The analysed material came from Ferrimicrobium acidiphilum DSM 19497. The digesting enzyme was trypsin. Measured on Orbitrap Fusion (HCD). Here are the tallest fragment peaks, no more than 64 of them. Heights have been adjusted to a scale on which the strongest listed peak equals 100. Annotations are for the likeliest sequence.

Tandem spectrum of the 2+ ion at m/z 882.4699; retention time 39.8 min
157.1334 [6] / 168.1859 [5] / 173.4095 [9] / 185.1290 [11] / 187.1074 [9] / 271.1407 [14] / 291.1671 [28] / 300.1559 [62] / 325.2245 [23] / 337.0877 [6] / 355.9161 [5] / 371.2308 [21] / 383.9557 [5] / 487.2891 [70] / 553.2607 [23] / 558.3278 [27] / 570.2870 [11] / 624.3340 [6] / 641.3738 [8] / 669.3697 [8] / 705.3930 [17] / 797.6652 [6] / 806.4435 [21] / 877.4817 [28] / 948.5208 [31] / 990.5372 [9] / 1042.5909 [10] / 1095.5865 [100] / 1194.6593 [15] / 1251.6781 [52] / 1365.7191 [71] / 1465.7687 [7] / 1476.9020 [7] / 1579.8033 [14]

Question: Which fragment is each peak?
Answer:
- a2, 157.1334
- b2, 185.1290
- internal VNG, 271.1407
- y3, 291.1671
- b3, 300.1559
- internal PVK, 325.2245
- y5, 487.2891
- b6-NH3, 553.2607
- y6, 558.3278
- b6, 570.2870
- y7, 705.3930
- y8, 806.4435
- y9, 877.4817
- y10, 948.5208
- y11, 1095.5865
- y12, 1194.6593
- y13, 1251.6781
- y14, 1365.7191
- y16, 1579.8033

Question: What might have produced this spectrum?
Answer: IADVNGVFAATFAPVKGS (prob. 99%)